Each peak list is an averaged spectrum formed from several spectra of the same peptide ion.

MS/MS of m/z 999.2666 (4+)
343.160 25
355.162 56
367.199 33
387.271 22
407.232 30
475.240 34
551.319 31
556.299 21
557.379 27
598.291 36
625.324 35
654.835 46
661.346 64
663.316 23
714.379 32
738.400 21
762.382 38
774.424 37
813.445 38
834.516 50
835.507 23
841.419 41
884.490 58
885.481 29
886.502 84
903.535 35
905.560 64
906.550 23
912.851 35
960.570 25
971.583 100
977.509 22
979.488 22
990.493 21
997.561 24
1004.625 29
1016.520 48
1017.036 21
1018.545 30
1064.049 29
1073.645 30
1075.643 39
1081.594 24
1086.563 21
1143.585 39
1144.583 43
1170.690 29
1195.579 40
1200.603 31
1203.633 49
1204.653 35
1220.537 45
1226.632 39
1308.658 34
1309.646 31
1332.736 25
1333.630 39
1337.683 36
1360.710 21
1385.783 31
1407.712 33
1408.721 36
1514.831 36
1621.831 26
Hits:
1. GLHGDLFTPAADLVLTSPASPATNDAEQEAVAALVALGYK [90%]
Modifications: none
Formula: C178H281N45O59
Theoretical neutral mass: 3993.0371 Da
Order taken from the database: G1-T8, P9-D12, L15-T16, P18-E27, A33-V35, A36-L37, G38-K40
What each peak is: 343.160: int. SPAS, 355.162: int. PAAD, 367.199: y3, 551.319: y5, 598.291: b12(2+), 654.835: b13(2+), 834.516: y8, 835.507: y8 M+1, 841.419: b8, 905.560: y9, 906.550: y9 M+1, 1004.625: y10, 1075.643: y11, 1086.563: y22-NH3(2+), 1143.585: y23(2+), 1195.579: b12, 1204.653: y12, 1308.658: b13, 1309.646: b13 M+1, 1332.736: y13, 1407.712: b14, 1408.721: b14 M+1, 1514.831: y15-H2O, 1621.831: b16

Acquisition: The biological source of the sample is Escherichia coli. Fragmented using HCD.